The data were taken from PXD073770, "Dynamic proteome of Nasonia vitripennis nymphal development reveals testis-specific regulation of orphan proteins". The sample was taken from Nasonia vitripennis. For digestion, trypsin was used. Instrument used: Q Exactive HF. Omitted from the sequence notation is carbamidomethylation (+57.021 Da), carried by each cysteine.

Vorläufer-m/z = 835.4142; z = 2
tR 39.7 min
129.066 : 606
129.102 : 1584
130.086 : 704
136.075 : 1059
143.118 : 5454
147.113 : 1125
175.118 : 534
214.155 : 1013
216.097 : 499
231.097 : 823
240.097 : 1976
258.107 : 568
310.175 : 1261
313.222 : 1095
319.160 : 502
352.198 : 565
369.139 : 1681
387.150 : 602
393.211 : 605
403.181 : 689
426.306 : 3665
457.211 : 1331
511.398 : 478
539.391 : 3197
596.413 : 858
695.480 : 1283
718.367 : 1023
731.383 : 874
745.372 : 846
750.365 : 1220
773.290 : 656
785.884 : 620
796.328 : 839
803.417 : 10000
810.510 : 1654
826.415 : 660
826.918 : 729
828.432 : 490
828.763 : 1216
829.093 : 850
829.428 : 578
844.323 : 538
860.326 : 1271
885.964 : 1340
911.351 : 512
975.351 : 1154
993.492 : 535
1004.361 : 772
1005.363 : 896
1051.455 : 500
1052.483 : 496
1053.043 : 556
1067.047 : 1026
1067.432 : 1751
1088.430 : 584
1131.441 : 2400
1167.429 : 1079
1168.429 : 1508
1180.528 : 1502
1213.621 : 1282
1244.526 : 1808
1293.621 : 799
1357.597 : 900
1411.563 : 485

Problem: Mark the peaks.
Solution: y1-H2O+ at 129.102 | y1-NH3+ at 130.086 | immonium Y at 136.075 | a2+ at 143.118 | y1+ at 147.113 | internal AK[+14.0157] at 214.155 | y2+ at 310.175 | b3+ at 313.222 | y3-CH4SO+ at 393.211 | b4+ at 426.306 | y3+ at 457.211 | a5+ at 511.398 | b5+ at 539.391 | b6+ at 596.413 | b7+ at 695.480 | y12-CH4SO++ at 718.367 | y12++ at 750.365 | y13++ at 785.884 | y6-CH4SO+ at 796.328 | prec-CH4SO++ at 803.417 | b8+ at 810.510 | prec-H2O++ at 826.415 | prec-H2O++ isotope at 826.918 | y6+ at 860.326 | y7-CH4SO+ at 911.351 | y7+ at 975.351 | y9+ at 1131.441 | y10-CH4SO+ at 1180.528 | b11+ at 1213.621 | y10+ at 1244.526

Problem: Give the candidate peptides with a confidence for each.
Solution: {"VAK[+14.0157]LLGVDCQDM[+15.9949]YK": "good"}

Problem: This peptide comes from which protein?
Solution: Myosin heavy chain, muscle (A0A7M7PYU5), residues 384 to 397; the same sequence is also encoded elsewhere (other genes: 29).

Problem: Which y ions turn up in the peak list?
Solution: y1, y2, y3, y6, y7, y9, y10, y12 and y13.